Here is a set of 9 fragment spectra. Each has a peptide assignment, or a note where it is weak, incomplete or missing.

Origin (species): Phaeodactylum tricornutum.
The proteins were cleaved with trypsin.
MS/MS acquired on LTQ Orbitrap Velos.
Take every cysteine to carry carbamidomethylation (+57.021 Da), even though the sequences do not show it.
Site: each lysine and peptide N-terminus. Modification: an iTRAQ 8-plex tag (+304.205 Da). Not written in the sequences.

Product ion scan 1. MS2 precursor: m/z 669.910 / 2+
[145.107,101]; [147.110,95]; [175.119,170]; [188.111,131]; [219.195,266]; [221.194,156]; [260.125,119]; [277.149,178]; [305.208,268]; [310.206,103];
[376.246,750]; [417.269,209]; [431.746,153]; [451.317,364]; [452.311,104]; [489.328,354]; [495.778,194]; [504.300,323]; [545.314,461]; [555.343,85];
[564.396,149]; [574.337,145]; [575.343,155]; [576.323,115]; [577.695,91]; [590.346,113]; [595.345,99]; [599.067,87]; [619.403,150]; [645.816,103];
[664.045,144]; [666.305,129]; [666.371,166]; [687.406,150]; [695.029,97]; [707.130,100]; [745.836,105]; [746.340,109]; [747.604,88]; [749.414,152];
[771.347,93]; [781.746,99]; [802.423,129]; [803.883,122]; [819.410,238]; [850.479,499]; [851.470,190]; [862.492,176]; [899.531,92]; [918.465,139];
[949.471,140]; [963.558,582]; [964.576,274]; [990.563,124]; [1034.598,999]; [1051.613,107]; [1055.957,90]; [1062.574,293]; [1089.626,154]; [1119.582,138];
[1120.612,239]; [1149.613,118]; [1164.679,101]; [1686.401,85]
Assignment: AIYIASQIR (medium, 70%)
Neutral mass: 1337.805 Da
Explained peaks: 1034.598 (b7-NH3), 376.246 (b1), 963.558 (y8), 850.479 (y7), 489.328 (b2), 175.119 (y1), 687.406 (y6), 574.337 (y5), 1051.613 (b7), 1164.679 (b8)

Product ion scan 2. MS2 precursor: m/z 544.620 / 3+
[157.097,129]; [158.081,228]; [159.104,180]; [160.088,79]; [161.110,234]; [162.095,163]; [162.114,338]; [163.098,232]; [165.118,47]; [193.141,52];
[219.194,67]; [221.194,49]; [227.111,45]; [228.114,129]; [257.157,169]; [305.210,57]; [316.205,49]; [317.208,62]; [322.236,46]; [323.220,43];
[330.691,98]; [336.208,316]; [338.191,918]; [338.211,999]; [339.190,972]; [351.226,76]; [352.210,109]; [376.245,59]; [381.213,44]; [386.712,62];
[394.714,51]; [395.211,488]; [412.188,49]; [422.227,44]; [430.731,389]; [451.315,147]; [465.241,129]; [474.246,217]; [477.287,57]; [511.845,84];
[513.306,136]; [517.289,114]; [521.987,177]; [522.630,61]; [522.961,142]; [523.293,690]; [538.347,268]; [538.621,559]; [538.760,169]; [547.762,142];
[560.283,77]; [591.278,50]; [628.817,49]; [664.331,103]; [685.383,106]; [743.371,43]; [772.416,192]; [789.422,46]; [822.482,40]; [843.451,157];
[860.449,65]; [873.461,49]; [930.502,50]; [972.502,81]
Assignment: no confident match
Neutral mass: 1630.838 Da

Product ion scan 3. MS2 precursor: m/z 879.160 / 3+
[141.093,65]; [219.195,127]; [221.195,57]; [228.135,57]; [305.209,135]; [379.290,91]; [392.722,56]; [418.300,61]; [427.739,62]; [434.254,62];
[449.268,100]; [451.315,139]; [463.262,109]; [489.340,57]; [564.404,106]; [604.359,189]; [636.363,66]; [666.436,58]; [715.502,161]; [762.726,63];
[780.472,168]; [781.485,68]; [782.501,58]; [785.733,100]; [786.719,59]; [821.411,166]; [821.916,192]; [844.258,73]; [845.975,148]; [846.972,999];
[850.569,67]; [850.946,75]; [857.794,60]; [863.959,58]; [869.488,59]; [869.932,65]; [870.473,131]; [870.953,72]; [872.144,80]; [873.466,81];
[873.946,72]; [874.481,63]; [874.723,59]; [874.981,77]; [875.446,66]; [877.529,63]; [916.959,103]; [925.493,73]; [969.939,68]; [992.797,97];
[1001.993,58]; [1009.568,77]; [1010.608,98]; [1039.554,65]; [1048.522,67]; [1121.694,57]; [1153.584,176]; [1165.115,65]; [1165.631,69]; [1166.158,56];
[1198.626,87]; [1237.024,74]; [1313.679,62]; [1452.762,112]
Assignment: no confident match
Neutral mass: 2634.458 Da

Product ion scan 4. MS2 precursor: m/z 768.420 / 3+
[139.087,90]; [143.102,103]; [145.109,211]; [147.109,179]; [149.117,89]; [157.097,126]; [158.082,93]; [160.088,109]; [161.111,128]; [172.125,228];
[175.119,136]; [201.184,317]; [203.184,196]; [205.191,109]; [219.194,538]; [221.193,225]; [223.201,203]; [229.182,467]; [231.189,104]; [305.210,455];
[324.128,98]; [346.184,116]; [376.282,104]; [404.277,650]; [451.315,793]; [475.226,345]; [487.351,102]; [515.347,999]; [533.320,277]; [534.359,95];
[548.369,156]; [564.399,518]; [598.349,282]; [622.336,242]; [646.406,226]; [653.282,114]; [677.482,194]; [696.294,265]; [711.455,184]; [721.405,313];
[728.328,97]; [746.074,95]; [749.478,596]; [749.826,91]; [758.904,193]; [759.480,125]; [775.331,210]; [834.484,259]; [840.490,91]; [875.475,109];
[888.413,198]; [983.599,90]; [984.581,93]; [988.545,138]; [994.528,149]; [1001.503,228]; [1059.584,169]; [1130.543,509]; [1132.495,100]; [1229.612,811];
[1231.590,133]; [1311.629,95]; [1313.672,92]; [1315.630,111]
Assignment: TSEVLCENNM(ox)QILK (medium, 75%)
Neutral mass: 2302.238 Da
Explained peaks: 451.315 (y1), 564.399 (y2), 305.210 (intact tag), 721.405 (b4), 834.484 (b5), 622.336 (b3), 677.482 (y3), 994.528 (b6)

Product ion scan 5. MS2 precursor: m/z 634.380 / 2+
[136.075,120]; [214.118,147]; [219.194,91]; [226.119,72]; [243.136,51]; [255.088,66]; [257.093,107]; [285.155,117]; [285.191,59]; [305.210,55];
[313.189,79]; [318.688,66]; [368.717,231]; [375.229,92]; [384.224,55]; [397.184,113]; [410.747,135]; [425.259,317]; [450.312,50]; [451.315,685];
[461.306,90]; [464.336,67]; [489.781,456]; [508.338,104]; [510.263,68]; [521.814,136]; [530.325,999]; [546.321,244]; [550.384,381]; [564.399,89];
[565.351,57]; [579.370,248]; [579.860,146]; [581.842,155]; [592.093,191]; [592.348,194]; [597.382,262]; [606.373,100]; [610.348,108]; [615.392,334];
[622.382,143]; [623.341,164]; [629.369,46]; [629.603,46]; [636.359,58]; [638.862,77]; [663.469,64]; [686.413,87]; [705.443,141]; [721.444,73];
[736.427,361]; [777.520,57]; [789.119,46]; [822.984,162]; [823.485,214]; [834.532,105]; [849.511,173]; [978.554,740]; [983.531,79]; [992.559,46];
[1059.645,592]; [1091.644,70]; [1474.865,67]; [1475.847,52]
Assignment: LNNGGGK (medium, 75%)
Neutral mass: 1266.745 Da
Explained peaks: 451.315 (y1), 736.427 (y5), 368.717 (y5²⁺), 622.382 (y4), 508.338 (y2), 565.351 (y3), 305.210 (intact tag)

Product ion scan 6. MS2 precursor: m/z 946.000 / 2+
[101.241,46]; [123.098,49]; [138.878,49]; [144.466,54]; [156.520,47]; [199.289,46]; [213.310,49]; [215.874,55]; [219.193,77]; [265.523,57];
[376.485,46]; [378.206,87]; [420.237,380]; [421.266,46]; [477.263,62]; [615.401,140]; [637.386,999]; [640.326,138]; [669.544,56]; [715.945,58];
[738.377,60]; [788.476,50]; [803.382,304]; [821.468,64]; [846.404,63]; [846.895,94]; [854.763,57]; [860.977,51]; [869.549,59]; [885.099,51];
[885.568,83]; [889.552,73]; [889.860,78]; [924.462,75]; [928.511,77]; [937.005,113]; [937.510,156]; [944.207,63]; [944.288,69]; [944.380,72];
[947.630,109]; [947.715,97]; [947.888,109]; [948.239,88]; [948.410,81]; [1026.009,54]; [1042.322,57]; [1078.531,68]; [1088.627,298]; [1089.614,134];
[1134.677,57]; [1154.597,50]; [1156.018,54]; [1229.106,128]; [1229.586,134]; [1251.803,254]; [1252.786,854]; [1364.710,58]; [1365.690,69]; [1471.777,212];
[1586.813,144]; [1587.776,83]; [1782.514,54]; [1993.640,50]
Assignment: DGYYPAVFFPALAR (medium, 70%)
Neutral mass: 1889.985 Da
Explained peaks: 420.237 (b1), 803.382 (b4), 1088.627 (y10), 1471.777 (y13), 937.510 (precursor-H2O²⁺ iso1), 640.326 (b3), 937.005 (precursor-H2O²⁺), 821.468 (y7), 477.263 (b2)

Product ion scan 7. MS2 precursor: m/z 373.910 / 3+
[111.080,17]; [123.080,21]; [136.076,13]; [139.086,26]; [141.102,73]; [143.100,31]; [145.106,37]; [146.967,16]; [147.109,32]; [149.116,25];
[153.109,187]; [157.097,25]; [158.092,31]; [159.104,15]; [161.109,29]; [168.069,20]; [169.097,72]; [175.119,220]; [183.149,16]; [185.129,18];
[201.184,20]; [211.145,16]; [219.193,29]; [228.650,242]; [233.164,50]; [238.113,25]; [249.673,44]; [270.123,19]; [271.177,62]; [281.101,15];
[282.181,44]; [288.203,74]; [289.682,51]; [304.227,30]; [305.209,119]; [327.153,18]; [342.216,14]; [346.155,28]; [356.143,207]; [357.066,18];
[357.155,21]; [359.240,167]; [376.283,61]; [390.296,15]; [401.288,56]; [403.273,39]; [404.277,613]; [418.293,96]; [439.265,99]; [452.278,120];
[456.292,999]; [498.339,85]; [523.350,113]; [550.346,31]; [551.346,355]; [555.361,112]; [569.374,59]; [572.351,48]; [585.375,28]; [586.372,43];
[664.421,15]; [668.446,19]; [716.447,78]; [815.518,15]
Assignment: VFLPALR (fairly high, 95%)
Formula: C47[13C]7H90N13[15N]O11; Intensity explained: 64%; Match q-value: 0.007; From protein: Uncharacterized protein (PHATRDRAFT_44887, B7FW07); Organism: Phaeodactylum tricornutum; Neutral mass: 1118.708 Da
Explained peaks: 456.292 (y4), 404.277 (b1), 551.346 (b2), 228.650 (y4²⁺), 175.119 (y1), 359.240 (y3), 523.350 (a2), 439.265 (y4-NH3), 716.447 (y6), 288.203 (y2), 141.102 (internal PA-CO), 169.097 (internal PA), 271.177 (y2-NH3), 376.283 (a1), 569.374 (y5), 282.181 (internal LPA), 158.092 (y1-NH3), 185.129 (internal AL), 183.149 (internal LP-CO), 211.145 (internal LP), 342.216 (y3-NH3)

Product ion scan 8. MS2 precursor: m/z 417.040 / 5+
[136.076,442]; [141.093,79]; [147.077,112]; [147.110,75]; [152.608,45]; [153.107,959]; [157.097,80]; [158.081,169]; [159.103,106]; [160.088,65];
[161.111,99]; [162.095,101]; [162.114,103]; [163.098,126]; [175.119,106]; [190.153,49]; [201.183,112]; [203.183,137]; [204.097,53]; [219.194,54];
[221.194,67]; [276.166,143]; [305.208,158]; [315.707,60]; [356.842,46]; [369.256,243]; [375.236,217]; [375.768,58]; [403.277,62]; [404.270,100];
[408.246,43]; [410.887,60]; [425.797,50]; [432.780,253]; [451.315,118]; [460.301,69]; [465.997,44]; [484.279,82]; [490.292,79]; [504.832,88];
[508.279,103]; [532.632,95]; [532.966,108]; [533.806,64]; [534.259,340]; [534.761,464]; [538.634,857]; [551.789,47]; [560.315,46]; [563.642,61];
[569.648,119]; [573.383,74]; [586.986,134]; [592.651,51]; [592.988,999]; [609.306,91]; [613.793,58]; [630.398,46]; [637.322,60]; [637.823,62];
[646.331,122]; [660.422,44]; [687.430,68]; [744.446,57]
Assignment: YYRVESDGKVTR (fairly high, 90%)
Formula: C78[13C]14H149N25[15N]2O27; Intensity explained: 30%; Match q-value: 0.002; From protein: Ubiquitin extension protein 3 (UBI3, B7FY02); Organism: Phaeodactylum tricornutum; Neutral mass: 2080.164 Da
Explained peaks: 538.634 (y11³⁺), 136.076 (imm(Y)), 432.780 (y5²⁺), 375.236 (y3), 276.166 (y2), 569.648 (b9³⁺), 175.119 (y1), 508.279 (b5²⁺), 404.270 (y4²⁺), 609.306 (b7²⁺), 484.279 (y10³⁺), 490.292 (y6²⁺), 533.806 (y7²⁺), 637.823 (b8²⁺), 551.789 (b6²⁺)

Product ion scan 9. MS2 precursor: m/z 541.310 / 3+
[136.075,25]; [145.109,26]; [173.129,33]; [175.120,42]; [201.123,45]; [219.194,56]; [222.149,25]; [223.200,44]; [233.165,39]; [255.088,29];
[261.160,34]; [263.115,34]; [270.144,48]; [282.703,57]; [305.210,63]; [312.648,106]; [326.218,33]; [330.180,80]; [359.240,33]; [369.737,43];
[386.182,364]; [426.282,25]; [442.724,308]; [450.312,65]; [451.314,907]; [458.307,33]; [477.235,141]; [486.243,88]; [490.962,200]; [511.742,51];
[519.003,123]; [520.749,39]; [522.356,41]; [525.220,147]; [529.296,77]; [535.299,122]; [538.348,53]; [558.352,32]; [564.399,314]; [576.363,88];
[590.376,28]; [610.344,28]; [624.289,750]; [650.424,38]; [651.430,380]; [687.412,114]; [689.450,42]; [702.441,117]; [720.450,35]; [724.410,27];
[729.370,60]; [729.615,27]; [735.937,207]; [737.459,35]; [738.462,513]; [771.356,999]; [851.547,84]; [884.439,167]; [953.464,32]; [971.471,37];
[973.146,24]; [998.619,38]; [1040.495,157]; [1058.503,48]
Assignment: unassigned
Neutral mass: 1620.908 Da